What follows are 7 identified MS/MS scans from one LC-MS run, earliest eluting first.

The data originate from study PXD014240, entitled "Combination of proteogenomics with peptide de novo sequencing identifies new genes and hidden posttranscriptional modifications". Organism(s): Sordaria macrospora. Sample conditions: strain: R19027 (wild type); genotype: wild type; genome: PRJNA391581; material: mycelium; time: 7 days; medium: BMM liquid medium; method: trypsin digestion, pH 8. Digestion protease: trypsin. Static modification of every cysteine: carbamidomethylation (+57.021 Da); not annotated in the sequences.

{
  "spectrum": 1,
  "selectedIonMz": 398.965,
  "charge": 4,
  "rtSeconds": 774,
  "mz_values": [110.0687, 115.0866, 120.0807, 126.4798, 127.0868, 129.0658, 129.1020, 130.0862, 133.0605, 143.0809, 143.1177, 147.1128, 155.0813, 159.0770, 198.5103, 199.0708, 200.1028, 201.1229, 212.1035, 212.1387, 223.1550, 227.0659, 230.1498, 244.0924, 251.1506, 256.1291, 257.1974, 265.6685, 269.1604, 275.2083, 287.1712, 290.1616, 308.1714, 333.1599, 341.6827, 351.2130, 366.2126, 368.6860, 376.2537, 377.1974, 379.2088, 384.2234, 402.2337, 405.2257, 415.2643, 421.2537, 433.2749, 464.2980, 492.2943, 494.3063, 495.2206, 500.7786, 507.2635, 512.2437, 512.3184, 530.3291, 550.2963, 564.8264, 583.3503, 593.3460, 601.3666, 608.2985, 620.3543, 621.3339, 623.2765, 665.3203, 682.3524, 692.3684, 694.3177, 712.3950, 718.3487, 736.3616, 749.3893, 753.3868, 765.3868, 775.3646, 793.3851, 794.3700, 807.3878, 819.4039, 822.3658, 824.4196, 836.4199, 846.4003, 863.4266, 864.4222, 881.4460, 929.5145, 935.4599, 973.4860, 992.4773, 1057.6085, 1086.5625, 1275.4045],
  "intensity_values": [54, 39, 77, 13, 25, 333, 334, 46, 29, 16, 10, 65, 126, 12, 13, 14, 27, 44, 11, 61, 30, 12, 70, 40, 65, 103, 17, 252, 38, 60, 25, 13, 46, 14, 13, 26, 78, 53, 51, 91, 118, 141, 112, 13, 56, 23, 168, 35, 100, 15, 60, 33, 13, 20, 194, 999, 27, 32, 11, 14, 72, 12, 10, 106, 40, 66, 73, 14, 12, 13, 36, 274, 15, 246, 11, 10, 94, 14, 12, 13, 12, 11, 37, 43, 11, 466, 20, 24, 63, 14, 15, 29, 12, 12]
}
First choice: GAAGIHIEDQAPGTKK (prob. 99%)
Modified residues: none
Explained peaks: [(110.07, "imm. H"), (115.09, "internal AA-CO"), (127.09, "internal PG-CO"), (129.07, "b2"), (129.10, "y1-H2O"), (130.09, "y1-NH3"), (143.08, "internal AA"), (147.11, "y1"), (155.08, "internal PG"), (159.08, "internal GT"), (200.10, "b3"), (212.14, "internal TK-H2O"), (223.16, "internal IH-CO"), (230.15, "internal TK"), (244.09, "internal DQ"), (251.15, "internal IH"), (256.13, "internal PGT"), (257.20, "y2-H2O"), (265.67, "y5^2"), (269.16, "internal GTK-H2O"), (275.21, "y2"), (287.17, "internal GTK"), (308.17, "internal GIH"), (376.25, "y3"), (379.21, "internal AGIH"), (384.22, "internal PGTK"), (415.26, "y4-H2O"), (421.25, "internal GIHI"), (433.27, "y4"), (495.22, "internal HIED"), (507.26, "b6"), (512.32, "y5-H2O"), (530.33, "y5"), (583.35, "y6-H2O"), (601.37, "y6"), (620.35, "b7"), (712.40, "y7-NH3"), (749.39, "b8"), (836.42, "a9"), (846.40, "b9-H2O"), (864.42, "b9"), (973.49, "y9"), (992.48, "b10"), (1086.56, "y10")]

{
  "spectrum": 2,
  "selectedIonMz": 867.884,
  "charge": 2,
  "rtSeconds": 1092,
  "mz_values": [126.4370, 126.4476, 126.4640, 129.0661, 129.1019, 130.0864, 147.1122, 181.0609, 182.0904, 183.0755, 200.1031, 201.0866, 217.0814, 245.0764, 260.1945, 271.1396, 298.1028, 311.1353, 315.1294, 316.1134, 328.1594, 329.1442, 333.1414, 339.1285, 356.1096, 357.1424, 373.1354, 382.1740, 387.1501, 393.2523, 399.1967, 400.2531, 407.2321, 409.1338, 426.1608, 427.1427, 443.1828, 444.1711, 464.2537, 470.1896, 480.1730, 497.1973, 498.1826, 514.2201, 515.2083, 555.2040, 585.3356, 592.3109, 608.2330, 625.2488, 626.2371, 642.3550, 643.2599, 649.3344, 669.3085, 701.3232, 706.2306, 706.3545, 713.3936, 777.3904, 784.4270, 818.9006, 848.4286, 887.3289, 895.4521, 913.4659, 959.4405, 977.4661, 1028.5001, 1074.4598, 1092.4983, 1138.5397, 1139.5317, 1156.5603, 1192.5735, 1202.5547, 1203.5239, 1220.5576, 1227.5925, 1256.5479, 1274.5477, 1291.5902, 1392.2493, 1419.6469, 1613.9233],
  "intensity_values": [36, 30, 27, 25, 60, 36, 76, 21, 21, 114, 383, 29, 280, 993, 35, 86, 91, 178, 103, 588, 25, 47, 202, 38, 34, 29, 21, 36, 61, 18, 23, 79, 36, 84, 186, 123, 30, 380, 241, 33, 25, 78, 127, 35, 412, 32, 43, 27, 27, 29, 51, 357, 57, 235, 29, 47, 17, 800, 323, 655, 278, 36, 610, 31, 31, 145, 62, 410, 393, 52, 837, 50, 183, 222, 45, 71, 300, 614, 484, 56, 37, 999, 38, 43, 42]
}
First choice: DEAQAQDEAAGGQGM(ox)IK (prob. 99%)
Modified residues: oxidation on M15
Explained peaks: [(129.07, "internal AG"), (129.10, "y1-H2O"), (130.09, "y1-NH3"), (147.11, "y1"), (183.08, "internal EA-H2O"), (200.10, "internal AQ"), (201.09, "internal EA"), (217.08, "a2"), (245.08, "b2"), (260.19, "y2"), (271.14, "internal AQA"), (298.10, "b3-H2O"), (311.14, "internal EAQ-H2O"), (315.13, "internal AQD"), (316.11, "b3"), (328.16, "internal QAQ"), (329.14, "internal EAQ"), (373.14, "internal QDE"), (387.15, "internal DEAA"), (399.20, "internal AQAQ"), (400.25, "y4-CH4SO"), (407.23, "y3"), (426.16, "b4-H2O"), (427.14, "b4-NH3"), (444.17, "b4"), (464.25, "y4"), (497.20, "b5-H2O"), (498.18, "b5-NH3"), (515.21, "b5"), (585.34, "y6-CH4SO"), (592.31, "y5"), (625.25, "b6-H2O"), (626.24, "b6-NH3"), (642.36, "y7-CH4SO"), (643.26, "b6"), (649.33, "y6"), (701.32, "y14-H2O^2"), (706.35, "y7"), (713.39, "y8-CH4SO"), (777.39, "y8"), (784.43, "y9-CH4SO"), (848.43, "y9"), (887.33, "b8"), (913.47, "y10-CH4SO"), (977.47, "y10"), (1028.50, "y11-CH4SO"), (1092.50, "y11"), (1156.56, "y12-CH4SO"), (1202.55, "y12-H2O"), (1203.52, "y12-NH3"), (1220.56, "y12"), (1227.59, "y13-CH4SO"), (1291.59, "y13"), (1419.65, "y14")]

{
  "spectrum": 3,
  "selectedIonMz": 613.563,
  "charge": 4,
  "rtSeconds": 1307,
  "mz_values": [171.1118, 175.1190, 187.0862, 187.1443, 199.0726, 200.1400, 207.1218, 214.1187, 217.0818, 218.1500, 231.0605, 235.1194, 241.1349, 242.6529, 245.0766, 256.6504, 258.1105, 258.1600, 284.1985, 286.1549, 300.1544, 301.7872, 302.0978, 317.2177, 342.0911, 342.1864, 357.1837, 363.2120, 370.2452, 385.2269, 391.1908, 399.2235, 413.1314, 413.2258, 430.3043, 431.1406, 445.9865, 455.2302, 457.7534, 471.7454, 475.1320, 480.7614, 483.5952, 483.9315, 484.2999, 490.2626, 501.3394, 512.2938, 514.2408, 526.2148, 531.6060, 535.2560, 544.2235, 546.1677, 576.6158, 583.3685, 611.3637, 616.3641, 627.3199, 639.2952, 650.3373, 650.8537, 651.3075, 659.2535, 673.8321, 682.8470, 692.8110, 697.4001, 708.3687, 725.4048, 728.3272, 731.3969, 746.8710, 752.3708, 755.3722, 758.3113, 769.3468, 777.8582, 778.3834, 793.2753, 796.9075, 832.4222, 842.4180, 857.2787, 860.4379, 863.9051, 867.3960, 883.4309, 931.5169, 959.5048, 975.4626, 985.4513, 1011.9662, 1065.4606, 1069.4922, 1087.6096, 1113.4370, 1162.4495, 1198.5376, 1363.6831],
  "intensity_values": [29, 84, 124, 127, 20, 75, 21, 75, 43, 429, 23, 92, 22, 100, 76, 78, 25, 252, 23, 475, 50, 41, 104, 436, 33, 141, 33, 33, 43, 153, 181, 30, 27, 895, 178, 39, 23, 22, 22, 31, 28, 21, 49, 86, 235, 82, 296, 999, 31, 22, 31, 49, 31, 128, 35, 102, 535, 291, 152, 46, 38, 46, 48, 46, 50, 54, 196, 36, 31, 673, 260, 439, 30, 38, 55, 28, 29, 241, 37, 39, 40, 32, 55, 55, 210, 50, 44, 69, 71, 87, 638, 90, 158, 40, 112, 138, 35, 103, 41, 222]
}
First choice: RGQAVVNPHKM(ox)EIDEDDAIVAK (prob. 99%)
Modified residues: oxidation on M11
Explained peaks: [(171.11, "internal AV"), (200.14, "y2-H2O"), (207.12, "internal PH-CO"), (214.12, "internal VN"), (217.08, "internal DE-CO"), (218.15, "y2"), (231.06, "internal DD"), (235.12, "internal PH"), (245.08, "internal DE"), (256.65, "b5^2"), (284.20, "internal AIV"), (300.15, "internal DAI"), (302.10, "internal DDA"), (317.22, "y3"), (342.19, "b3"), (363.21, "b7^2"), (399.22, "internal DAIV"), (413.23, "b4"), (430.30, "y4"), (431.14, "internal EDDA"), (455.23, "b12^3"), (471.75, "b9-NH3^2"), (475.13, "internal DEDD"), (484.30, "a5"), (501.34, "y5"), (512.29, "b5"), (583.37, "a6"), (611.36, "b6"), (616.36, "y6"), (639.30, "internal PHKM(ox)E"), (673.83, "b12-NH3^2"), (708.37, "b7-NH3"), (725.40, "b7"), (731.40, "y7"), (746.87, "y13^2"), (752.37, "internal PHKM(ox)EI"), (842.42, "y8-H2O"), (860.44, "y8"), (863.91, "y15^2"), (931.52, "a9"), (959.50, "b9"), (975.46, "y9"), (1087.61, "b10"), (1363.68, "b12")]
Probably mixed in: VWVAGEEGEQQHVSER, 3+, precursor 613.96. Ions: y1 175.12, b2 286.15, y3 391.19, y4 490.26, y5 627.32, y10 1198.54

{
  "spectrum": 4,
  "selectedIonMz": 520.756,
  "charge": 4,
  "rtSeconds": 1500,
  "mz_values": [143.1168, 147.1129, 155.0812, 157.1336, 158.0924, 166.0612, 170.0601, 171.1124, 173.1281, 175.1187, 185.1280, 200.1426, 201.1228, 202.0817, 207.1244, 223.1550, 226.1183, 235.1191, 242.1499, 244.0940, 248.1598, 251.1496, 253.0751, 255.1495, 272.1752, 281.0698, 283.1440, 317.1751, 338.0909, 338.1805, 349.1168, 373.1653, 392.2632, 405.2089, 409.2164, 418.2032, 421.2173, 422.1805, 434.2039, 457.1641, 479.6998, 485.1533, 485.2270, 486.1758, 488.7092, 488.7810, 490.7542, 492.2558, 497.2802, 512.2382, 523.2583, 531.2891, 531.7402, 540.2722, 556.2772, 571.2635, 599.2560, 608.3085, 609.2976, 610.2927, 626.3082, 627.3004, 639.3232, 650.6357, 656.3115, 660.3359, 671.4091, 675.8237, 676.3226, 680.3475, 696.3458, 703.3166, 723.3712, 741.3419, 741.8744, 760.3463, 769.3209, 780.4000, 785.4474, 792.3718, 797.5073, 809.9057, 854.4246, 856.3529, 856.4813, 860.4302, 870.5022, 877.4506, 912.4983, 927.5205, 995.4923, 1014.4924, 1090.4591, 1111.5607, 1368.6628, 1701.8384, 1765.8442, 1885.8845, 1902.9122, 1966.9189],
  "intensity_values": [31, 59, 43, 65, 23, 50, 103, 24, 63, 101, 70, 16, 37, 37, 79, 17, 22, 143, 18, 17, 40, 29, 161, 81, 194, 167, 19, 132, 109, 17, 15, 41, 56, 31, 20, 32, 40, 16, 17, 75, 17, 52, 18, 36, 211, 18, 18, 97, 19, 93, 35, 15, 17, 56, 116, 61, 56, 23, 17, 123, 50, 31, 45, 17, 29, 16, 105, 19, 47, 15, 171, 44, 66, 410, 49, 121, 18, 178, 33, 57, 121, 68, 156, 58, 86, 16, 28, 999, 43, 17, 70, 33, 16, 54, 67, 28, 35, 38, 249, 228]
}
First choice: LSNM(ox)HIQEPHPGLSNAYR (prob. 99%)
Modified residues: oxidation on M4
Explained peaks: [(158.09, "y1-NH3"), (173.13, "a2"), (175.12, "y1"), (201.12, "b2"), (338.18, "y2"), (349.12, "internal SNM(ox)"), (409.22, "y3"), (434.20, "b11^3"), (485.23, "b8^2"), (486.18, "internal SNM(ox)H"), (523.26, "y4"), (540.27, "y14^3"), (556.28, "y10^2"), (571.26, "a5"), (599.26, "b5"), (610.29, "y5"), (627.30, "y16^3"), (656.31, "y17^3"), (675.82, "y12-H2O^2"), (676.32, "y12-NH3^2"), (723.37, "y6"), (780.40, "y7"), (809.91, "y14^2"), (860.43, "y8-NH3"), (877.45, "y8"), (1014.49, "y9"), (1111.56, "y10"), (1368.66, "y12"), (1701.84, "y15-CH4SO"), (1765.84, "y15"), (1902.91, "y17-CH4SO"), (1966.92, "y17")]
Probably mixed in: LAANPNVITK, 2+, precursor 520.81. Ions: y1 147.11, b2 185.13, y2 248.16, y6 671.41, y7 785.45, y8 856.48, y9 927.52

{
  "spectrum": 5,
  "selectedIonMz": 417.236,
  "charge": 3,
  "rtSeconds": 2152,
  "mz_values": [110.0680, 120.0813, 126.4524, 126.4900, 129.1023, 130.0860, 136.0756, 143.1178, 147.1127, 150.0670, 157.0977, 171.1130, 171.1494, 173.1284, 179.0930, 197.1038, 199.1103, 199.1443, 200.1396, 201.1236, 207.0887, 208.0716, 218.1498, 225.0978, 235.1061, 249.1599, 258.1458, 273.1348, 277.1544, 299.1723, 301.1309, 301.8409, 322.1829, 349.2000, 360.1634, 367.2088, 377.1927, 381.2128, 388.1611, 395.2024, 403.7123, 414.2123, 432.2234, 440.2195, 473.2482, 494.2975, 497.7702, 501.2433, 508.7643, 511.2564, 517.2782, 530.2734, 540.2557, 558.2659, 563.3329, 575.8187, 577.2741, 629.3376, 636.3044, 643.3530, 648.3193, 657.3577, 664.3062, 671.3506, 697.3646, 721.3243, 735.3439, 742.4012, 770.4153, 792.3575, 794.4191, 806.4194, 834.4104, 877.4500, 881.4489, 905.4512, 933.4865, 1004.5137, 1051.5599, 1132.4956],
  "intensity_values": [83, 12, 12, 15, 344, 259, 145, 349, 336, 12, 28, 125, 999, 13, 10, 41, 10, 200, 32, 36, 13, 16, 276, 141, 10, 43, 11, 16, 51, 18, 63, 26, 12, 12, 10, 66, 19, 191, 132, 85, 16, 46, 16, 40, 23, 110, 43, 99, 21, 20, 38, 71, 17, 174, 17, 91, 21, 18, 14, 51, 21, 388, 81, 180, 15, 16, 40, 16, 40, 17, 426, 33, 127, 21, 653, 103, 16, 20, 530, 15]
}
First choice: VVGLSHYIYAK (prob. 99%)
Modified residues: none
Explained peaks: [(129.10, "y1-H2O"), (130.09, "y1-NH3"), (136.08, "imm. Y"), (143.12, "internal GL-CO"), (147.11, "y1"), (157.10, "internal VG"), (171.11, "internal GL"), (171.15, "a2"), (197.10, "internal SH-CO"), (199.14, "b2"), (200.14, "y2-H2O"), (201.12, "y2-NH3"), (207.09, "internal SH-H2O"), (218.15, "y2"), (225.10, "internal SH"), (235.11, "internal YA"), (249.16, "internal YI-CO"), (258.15, "internal GLS"), (273.13, "internal HY-CO"), (277.15, "internal YI"), (301.13, "internal HY"), (381.21, "y3"), (388.16, "internal SHY"), (395.20, "internal GLSH"), (414.21, "internal HYI"), (432.22, "y7-H2O^2"), (440.22, "internal YIY"), (494.30, "y4"), (497.77, "y8^2"), (501.24, "internal LSHY"), (511.26, "internal YIYA"), (517.28, "y9-H2O^2"), (575.82, "y10^2"), (577.27, "internal HYIY"), (657.36, "y5"), (794.42, "y6"), (881.45, "y7"), (1051.56, "y9")]

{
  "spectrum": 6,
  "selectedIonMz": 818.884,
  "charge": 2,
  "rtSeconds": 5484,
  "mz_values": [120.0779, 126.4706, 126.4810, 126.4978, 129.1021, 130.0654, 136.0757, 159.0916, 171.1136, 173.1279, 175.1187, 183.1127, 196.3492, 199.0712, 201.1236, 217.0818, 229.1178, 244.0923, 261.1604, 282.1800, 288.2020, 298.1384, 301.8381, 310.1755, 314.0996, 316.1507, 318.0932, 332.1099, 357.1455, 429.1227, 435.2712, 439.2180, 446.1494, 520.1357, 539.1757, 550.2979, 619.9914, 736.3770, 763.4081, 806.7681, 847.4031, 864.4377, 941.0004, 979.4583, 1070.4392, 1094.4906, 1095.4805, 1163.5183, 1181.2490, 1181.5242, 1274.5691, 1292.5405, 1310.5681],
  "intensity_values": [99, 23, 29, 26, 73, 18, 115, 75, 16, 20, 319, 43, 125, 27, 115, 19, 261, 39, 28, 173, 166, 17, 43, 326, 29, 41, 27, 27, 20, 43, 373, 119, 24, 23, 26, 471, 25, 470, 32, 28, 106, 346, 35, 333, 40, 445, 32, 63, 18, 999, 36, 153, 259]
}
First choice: QVVESDDQWDFLR (prob. 99%)
Modified residues: none
Explained peaks: [(159.09, "imm. W"), (175.12, "y1"), (199.07, "internal ES-H2O"), (201.12, "internal VE-CO"), (217.08, "internal ES"), (229.12, "internal VE"), (244.09, "internal DQ"), (261.16, "internal FL"), (288.20, "y2"), (298.14, "internal VES-H2O"), (310.18, "b3-NH3"), (314.10, "internal ESD-H2O"), (316.15, "internal VES"), (318.09, "internal SDD"), (332.11, "internal ESD"), (435.27, "y3"), (439.22, "b4-NH3"), (446.15, "internal SDDQ"), (550.30, "y4"), (736.38, "y5"), (847.40, "y6-NH3"), (864.44, "y6"), (979.46, "y7"), (1070.44, "b9-NH3"), (1094.49, "y8"), (1163.52, "y9-H2O"), (1181.52, "y9"), (1292.54, "y10-H2O"), (1310.57, "y10")]

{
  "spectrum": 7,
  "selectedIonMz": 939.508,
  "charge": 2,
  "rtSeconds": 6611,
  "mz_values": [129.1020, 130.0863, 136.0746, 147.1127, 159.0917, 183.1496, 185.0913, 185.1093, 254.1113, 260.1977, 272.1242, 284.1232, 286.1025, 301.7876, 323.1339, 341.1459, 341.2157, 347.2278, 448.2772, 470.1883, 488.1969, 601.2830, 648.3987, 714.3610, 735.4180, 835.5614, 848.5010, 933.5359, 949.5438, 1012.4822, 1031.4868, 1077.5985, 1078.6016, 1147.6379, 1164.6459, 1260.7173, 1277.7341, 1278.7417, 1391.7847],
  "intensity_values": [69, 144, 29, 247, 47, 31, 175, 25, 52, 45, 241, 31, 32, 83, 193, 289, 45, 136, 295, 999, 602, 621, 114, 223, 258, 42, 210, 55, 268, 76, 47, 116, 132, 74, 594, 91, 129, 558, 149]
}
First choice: (ac)-AASSEILSQTLSSITSIK (prob. 99%)
Modified residues: acetylation on the N-terminus
Explained peaks: [(129.10, "y1-H2O"), (130.09, "y1-NH3"), (147.11, "y1"), (185.09, "b2"), (254.11, "b3-H2O"), (260.20, "y2"), (272.12, "b3"), (341.15, "b4-H2O"), (347.23, "y3"), (448.28, "y4"), (470.19, "b5-H2O"), (488.20, "b5"), (601.28, "b6"), (648.40, "y6"), (714.36, "b7"), (735.42, "y7"), (848.50, "y8"), (949.54, "y9"), (1012.48, "b10-H2O"), (1077.60, "y10"), (1078.60, "y10 iso1"), (1147.64, "y11-NH3"), (1164.65, "y11"), (1260.72, "y12-NH3"), (1277.73, "y12")]